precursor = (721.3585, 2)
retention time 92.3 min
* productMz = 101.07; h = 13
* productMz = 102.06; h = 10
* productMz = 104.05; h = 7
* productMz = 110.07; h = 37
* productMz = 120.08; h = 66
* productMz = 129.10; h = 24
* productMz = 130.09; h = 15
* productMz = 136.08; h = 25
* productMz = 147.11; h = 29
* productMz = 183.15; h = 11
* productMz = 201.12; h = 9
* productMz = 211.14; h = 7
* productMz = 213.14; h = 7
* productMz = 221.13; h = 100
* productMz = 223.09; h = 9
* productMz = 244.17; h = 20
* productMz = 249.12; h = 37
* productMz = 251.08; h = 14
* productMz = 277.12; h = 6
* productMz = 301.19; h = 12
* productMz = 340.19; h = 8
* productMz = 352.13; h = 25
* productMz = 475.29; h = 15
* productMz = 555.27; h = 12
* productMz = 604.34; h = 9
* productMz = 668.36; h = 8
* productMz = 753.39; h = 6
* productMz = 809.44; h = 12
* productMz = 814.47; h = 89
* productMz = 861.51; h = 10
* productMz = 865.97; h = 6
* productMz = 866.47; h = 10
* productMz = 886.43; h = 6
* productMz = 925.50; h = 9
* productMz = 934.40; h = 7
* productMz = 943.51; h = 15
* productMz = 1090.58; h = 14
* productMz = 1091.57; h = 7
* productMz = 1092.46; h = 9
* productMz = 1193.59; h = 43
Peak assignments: y1 +K 147.11; y4 +SQI 475.29; y5 +E 604.34; y7 +PL 814.47; y8 +E 943.51; y9 +F 1090.58; y10 +C 1193.59; b2 +TF 249.12; b3 +C 352.13; y1-H2O 129.10; y1-NH3 130.09; y8-H2O 925.50; a2 221.13; PL-CO internal 183.15; PL internal 211.14; FC-CO internal 223.09; FC internal 251.08; FE internal 277.12; EPL internal 340.19; PLESQ internal 555.27; PLESQI internal 668.36; Q immonium 101.07; E immonium 102.06; F immonium 120.08
Sequence: TFCFEPLESQIK - 99%
Theoretical neutral mass: 1440.6959 Da; Precursor mass error: +4.5 ppm; Matched intensity: 75%; Cleavages seen: 7 of 11; Taxon: Mus musculus; Observed mass: 1440.702 Da

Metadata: Sample origin: Mus musculus. Label-free total protein approach proteomics comparing young (1 month) and aged (22 month) mouse brains. Hippocampus, frontal cortex and cerebellum from five animals per age group were analysed to assess age-related changes in energy metabolism and neurotransmission proteins. Sample conditions: strain: C57BL/10J; extract: SDS lysate, MED FASP LysC and trypsin digest. Proteolysis was carried out with trypsin. Instrument: Q Exactive HF; fragmentation: HCD.